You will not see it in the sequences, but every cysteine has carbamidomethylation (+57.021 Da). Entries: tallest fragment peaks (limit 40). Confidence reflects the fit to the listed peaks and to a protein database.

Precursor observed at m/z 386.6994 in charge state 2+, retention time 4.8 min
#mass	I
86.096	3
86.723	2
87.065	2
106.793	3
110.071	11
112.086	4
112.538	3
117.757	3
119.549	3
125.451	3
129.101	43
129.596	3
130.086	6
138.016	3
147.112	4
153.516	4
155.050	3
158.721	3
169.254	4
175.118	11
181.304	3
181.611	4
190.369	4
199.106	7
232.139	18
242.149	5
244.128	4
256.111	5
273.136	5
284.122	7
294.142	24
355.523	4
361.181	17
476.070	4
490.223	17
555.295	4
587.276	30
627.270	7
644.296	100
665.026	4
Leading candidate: KGPEEGR
Assignment confidence: 0.99
Modifications: none
Chemical formula: C31H53N11O12
Matched intensity: 60%
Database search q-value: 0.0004
Source protein: Diacylglycerol kinase zeta (Dgkz, Q80UP3)
Position in protein: 274-280
Order not shown by the fragments: none
Explained peaks: {"175.118": "y1", "232.139": "y2", "361.181": "y3", "490.223": "y4", "587.276": "y5", "294.142": "y5^2", "644.296": "y6", "627.270": "y6-NH3", "284.122": "int. GPE", "112.086": "R-NH3 immonium"}

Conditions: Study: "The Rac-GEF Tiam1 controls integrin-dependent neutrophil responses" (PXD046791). Organism(s): Mus musculus. Experimental condition: material: neutrophils; treatment: fMLP; bait GST-Rac1-G15A; extract: GST-Rac1-G15A pull-down, high-pH reversed-phase fractions. Digestion protease: trypsin. Spectra from Orbitrap Fusion Lumos, fragmentation method HCD.